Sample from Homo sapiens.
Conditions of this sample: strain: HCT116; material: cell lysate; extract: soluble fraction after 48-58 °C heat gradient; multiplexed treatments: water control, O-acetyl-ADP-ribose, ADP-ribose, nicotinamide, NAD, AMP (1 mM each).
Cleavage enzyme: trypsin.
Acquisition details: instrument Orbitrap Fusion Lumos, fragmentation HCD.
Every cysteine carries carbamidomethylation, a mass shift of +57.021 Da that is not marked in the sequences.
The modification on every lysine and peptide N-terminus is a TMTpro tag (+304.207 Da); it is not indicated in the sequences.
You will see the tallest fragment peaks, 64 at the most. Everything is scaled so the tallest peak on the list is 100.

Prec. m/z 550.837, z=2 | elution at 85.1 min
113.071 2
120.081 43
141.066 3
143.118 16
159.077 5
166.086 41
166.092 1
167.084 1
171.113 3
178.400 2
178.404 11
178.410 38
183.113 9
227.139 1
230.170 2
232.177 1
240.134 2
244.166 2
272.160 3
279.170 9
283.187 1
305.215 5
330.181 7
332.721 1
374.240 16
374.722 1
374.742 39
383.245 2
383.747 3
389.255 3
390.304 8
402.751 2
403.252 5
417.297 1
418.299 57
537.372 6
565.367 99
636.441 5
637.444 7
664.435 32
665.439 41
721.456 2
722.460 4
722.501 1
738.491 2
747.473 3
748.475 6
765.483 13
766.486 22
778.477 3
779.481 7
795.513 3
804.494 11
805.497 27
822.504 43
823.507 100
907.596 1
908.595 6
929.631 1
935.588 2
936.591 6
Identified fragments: 166.086 is y1 +F | 279.170 is y2 +L | 418.299 is b1 +L | 565.367 is b2 +F | 664.435 is b3 +V | 765.483 is b4 +T | 822.504 is b5 +G | 935.588 is b6 +L | 747.473 is b4-H2O | 804.494 is b5-H2O | 390.304 is a1 | 537.372 is a2 | 636.441 is a3 | 907.596 is a6 | 141.066 is int. TG-H2O | 143.118 is int. GL-CO | 159.077 is int. TG | 171.113 is int. GL | 272.160 is int. TGL | 120.081 is immonium F | 305.215 is whole tag
Sequence: LFVTGLF (confidence 99%)
Monoisotopic mass: 1099.6602 Da
Intensity explained: 51%
Cleavages seen: 6 of 6
Specificity: one end was not made by the enzyme
Order not fixed by the main ion series: none